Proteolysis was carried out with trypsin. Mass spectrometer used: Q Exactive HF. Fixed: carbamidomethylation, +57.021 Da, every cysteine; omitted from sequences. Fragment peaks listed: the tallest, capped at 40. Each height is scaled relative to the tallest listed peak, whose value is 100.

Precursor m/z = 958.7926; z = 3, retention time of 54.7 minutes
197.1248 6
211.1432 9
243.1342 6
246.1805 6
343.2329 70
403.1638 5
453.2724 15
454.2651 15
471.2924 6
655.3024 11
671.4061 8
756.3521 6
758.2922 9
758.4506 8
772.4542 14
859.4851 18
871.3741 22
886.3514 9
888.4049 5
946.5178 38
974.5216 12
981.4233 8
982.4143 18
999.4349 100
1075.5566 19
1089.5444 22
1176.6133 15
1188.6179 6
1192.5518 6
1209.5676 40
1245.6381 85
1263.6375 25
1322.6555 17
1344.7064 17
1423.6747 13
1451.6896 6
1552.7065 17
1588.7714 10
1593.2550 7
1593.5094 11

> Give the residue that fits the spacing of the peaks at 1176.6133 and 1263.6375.
The residue matching the gap of 87.0242 is serine (S), residue mass 87.0320.

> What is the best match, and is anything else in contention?
LPSDNQTDQPLLECSTESSTSLQPVK
Reliability: very high, 99%
Alternative assignments: none

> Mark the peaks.
211.1432 is b2, 243.1342 is int(LE), 246.1805 is y2, 343.2329 is y3, 403.1638 is int(LEC), 453.2724 is int(PLLE), 454.2651 is y4-17, 471.2924 is y4, 655.3024 is b6, 671.4061 is y6, 756.3521 is b7, 772.4542 is y7, 859.4851 is y8, 871.3741 is b8, 946.5178 is y9, 981.4233 is b9-18, 982.4143 is b9-17, 999.4349 is b9, 1075.5566 is y10, 1176.6133 is y11, 1192.5518 is b11-17, 1209.5676 is b11, 1245.6381 is y12-18, 1263.6375 is y12, 1322.6555 is b12, 1423.6747 is y13, 1451.6896 is b13, 1552.7065 is y14
Likely interfering peptide: GTGIDEVGVDSETGNVLVR [z=2] - 758.4506 is y7, 974.5216 is y9, 1089.5444 is y10, 1188.6179 is y11, 1344.7064 is y13, 1588.7714 is y15